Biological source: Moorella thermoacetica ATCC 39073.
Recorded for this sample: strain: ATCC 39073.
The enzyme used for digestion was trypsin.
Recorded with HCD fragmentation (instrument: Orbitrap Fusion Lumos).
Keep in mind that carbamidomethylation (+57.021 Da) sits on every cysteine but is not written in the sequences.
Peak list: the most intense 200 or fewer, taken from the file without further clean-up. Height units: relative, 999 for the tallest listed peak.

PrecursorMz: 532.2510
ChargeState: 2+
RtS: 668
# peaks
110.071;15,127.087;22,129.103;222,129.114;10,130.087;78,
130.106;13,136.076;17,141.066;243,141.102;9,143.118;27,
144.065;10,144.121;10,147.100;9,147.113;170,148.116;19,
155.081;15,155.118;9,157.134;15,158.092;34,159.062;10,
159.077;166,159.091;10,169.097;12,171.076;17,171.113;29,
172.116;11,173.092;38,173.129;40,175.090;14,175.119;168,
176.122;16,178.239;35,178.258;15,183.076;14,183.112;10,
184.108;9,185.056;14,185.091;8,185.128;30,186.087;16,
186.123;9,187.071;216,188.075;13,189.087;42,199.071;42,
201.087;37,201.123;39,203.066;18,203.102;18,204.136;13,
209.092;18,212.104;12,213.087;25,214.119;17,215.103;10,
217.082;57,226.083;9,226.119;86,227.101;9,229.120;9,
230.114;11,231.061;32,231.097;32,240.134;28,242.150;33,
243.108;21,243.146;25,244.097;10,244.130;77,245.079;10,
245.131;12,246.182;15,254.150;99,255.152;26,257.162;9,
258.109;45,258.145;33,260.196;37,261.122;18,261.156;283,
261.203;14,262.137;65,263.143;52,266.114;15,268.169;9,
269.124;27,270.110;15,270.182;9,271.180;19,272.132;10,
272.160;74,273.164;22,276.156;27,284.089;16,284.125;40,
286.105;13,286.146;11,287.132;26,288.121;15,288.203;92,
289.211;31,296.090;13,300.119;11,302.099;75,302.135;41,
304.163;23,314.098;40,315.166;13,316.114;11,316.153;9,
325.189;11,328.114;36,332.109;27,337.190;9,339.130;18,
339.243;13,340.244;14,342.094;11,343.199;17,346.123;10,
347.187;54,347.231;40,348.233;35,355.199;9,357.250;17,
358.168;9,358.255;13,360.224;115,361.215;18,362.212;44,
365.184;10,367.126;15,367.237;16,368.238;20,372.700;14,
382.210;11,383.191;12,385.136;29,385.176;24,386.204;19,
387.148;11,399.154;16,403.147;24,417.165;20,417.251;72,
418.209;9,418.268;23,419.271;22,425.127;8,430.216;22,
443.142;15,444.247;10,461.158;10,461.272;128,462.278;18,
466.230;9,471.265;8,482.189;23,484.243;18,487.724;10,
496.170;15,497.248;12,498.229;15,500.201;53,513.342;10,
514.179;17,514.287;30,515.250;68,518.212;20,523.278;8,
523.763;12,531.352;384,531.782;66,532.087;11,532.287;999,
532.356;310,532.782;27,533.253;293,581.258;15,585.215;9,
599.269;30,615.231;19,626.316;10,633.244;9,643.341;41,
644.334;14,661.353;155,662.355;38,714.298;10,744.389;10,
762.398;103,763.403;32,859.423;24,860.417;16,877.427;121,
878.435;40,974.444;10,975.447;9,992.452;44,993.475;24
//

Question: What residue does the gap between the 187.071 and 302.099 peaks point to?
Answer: For a gap of 115.028, the match is aspartate (D), with residue mass 115.027.

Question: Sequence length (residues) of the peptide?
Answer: Its length is 10 residues.

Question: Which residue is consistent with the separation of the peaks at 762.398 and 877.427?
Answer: gap=115.029; residue=aspartate (D); residue mass=115.027

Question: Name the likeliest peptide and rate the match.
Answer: ADDTEATVNK
Certainty: 0.99

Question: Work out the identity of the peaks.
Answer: 129.10 y1-H2O | 130.09 y1-NH3 | 130.11 y1-H2O 13C | 147.11 y1 | 148.12 y1 13C | 159.08 a2 | 187.07 b2 | 188.08 b2 13C | 243.15 y2-H2O | 244.13 y2-NH3 | 245.13 y2-NH3 13C | 254.15 int ATV-H2O | 255.15 int ATV-H2O 13C | 258.15 y5-NH3^2 | 261.16 y2 | 272.16 int ATV | 273.16 int ATV 13C | 284.09 b3-H2O | 284.13 int TEA-H2O | 302.10 b3 | 302.14 int TEA | 314.10 int DDT-H2O | 315.17 int TVN | 328.11 int DTE-H2O | 332.11 int DDT | 343.20 y3-NH3 | 346.12 int DTE | 360.22 y3 | 372.70 y7-H2O^2 | 385.14 b4-H2O | 386.20 int ATVN | 403.15 b4 | 417.17 int DTEA | 430.22 y8-H2O^2 | 444.25 y4-NH3 | 461.27 y4 | 462.28 y4 13C | 487.72 y9-H2O^2 | 514.18 b5-H2O | 585.22 b6-H2O | 643.34 y6-H2O | 661.35 y6 | 662.36 y6 13C | 744.39 y7-H2O | 762.40 y7 | 763.40 y7 13C | 859.42 y8-H2O | 877.43 y8 | 878.44 y8 13C | 974.44 y9-H2O | 975.45 y9-H2O 13C | 992.45 y9

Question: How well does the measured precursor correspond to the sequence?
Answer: The calculated value is m/z 532.2487, and the resulting error is +4.2 ppm.

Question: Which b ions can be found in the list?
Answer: b2, b3 and b4.